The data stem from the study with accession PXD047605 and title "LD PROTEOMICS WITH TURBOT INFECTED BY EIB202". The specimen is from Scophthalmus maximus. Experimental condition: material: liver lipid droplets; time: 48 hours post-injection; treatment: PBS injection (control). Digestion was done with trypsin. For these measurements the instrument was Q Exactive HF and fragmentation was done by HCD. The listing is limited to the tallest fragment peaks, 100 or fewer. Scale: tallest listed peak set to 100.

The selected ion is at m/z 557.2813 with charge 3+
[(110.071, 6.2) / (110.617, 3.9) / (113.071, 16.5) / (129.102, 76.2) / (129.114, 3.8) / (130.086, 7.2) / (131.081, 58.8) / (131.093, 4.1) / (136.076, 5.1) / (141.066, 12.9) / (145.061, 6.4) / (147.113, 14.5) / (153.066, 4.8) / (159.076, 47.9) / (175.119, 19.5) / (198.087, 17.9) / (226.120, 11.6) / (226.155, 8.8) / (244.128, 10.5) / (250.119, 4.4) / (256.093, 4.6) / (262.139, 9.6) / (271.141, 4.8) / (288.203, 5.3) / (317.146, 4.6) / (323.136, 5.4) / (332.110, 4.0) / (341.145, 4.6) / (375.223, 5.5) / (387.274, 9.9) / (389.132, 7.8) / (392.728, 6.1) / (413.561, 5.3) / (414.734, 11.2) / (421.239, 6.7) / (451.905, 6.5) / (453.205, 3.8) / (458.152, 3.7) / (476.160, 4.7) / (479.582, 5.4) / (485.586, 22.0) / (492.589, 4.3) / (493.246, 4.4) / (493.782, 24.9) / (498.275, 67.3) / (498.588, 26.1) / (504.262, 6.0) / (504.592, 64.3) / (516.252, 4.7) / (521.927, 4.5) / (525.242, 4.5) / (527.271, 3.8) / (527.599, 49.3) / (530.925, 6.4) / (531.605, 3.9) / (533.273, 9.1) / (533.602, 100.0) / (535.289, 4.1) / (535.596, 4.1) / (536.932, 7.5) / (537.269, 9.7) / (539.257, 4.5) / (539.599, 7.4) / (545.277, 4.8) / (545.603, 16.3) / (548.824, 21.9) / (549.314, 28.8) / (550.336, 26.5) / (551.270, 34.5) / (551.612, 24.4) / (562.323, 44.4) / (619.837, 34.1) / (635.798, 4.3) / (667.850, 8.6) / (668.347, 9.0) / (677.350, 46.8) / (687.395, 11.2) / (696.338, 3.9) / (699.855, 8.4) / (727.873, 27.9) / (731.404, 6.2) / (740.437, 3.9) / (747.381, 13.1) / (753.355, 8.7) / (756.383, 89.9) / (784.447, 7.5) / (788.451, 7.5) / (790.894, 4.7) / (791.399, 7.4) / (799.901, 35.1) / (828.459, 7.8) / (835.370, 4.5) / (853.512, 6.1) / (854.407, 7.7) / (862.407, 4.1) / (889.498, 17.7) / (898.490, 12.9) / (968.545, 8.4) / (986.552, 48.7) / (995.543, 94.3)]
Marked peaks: 110.071 is imm. H | 129.114 is imm. R | 131.081 is a2 | 136.076 is imm. Y | 141.066 is b2-H2O | 145.061 is int(SG) | 159.076 is b2 | 175.119 is y1 | 198.087 is b3-H2O | 226.155 is int(KP) | 244.128 is int(DK) | 288.203 is y2 | 317.146 is b4 | 332.110 is int(TN(deam)D) | 387.274 is y3 | 389.132 is int(GTN(deam)D) | 392.728 is y6²⁺ | 421.239 is y7²⁺ | 485.586 is y13³⁺ | 498.275 is y9²⁺ | 504.592 is y14³⁺ | 533.602 is y15³⁺ | 550.336 is y4 | 551.612 is prec-NH3³⁺ | 562.323 is y10²⁺ | 619.837 is y11²⁺ | 668.347 is y12-H2O²⁺ | 677.350 is y12²⁺ | 687.395 is y5 | 727.873 is y13²⁺ | 747.381 is y14-H2O²⁺ | 756.383 is y14²⁺ | 784.447 is y6 | 790.894 is y15-H2O²⁺ | 791.399 is y15-H2O²⁺ M+1 | 799.901 is y15²⁺ | 898.490 is y8 | 995.543 is y9
Candidates: {"ASGTN(deam)DKPGGPHYVLR": 0.99}
Mods: deamidation on N5; Calculated mass: 1668.8220 Da; Error: +0.1 ppm; Matched intensity: 60%; Stretches of unproven order: none